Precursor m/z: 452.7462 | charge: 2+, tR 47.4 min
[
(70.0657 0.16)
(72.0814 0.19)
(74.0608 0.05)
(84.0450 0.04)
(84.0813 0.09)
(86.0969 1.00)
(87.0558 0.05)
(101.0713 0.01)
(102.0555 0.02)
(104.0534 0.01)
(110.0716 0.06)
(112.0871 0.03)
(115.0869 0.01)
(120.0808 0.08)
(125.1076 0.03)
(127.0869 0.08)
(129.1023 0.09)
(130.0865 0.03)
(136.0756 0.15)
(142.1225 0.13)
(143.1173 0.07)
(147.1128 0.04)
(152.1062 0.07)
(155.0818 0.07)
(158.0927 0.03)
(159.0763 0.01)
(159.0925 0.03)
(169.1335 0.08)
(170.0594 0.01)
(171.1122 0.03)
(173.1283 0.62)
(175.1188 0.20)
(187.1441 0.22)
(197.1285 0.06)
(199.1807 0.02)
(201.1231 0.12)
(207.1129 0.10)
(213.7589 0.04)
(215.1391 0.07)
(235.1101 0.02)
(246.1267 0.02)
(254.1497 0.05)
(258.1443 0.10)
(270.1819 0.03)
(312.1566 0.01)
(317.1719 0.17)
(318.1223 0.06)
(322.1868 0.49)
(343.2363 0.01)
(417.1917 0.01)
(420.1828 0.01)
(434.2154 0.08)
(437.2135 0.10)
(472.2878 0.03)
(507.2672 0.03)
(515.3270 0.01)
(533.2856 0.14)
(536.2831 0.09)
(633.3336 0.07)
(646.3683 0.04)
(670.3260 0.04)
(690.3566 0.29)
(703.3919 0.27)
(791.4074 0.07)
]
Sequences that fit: {"LTGPVDFR": "99%"}
PTMs: none; Monoisotopic mass: 903.4814 Da; Precursor mass error: -3.9 ppm; Explained intensity: 56%; Bond coverage: 7 of 7; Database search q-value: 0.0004; Precursor neutral mass: 903.478 Da
Assignments: 70.0657 is imm. P; 72.0814 is imm. V; 74.0608 is imm. T; 86.0969 is imm. L/I; 112.0871 is imm. R-NH3; 120.0808 is imm. F; 127.0869 is int(GP-CO); 155.0818 is int(GP); 158.0927 is y1-NH3; 159.0763 is int(TG); 175.1188 is y1; 187.1441 is a2; 197.1285 is b2-H2O; 215.1391 is b2; 254.1497 is b3-H2O; 312.1566 is int(PVD); 317.1719 is y5++; 322.1868 is y2; 420.1828 is y3-NH3; 437.2135 is y3; 536.2831 is y4; 633.3336 is y5; 690.3566 is y6; 791.4074 is y7

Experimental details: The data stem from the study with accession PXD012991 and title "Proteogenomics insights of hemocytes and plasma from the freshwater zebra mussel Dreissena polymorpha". The sample was obtained from Dreissena polymorpha. Digested with trypsin. The experiment used Q Exactive as its mass spectrometer.